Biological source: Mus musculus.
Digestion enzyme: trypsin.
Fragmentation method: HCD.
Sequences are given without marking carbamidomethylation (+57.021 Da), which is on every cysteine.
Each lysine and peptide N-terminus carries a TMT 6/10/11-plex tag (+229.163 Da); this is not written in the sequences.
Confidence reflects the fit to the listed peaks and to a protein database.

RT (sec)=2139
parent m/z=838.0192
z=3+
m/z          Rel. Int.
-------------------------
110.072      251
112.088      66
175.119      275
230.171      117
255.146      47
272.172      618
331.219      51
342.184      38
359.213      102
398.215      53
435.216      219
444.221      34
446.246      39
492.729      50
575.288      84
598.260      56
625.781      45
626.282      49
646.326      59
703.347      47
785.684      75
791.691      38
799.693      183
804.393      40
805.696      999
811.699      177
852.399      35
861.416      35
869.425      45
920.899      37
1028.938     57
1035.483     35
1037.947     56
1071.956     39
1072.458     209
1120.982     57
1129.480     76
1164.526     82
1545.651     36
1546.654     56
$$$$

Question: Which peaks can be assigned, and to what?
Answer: 272.17 [y2], 175.12 [y1], 110.07 [imm. H], 435.22 [y8-H3PO4++], 230.17 [cleaved tag], 359.21 [b1], 575.29 [b3], 1164.53 [b10], 112.09 [imm. R-NH3], 646.33 [b4], 1028.94 [b18-NH3++], 1546.65 [b13 isotope], 398.22 [y4-H3PO4], 331.22 [a1], 492.73 [y9-H3PO4++], 626.28 [y11-H3PO4++ isotope], 255.15 [y2-NH3], 703.35 [b5], 869.43 [y8-H3PO4], 625.78 [y11-H3PO4++], 804.39 [b6], 446.25 [b2], 1071.96 [b19-H3PO4++], 342.18 [y6-H3PO4++], 1545.65 [b13], 861.42 [b7], 1035.48 [b9]

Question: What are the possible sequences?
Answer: ESEAGTGSSEHEDGEREGS[+79.9663]PR - almost certain

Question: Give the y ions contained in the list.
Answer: y1 and y2.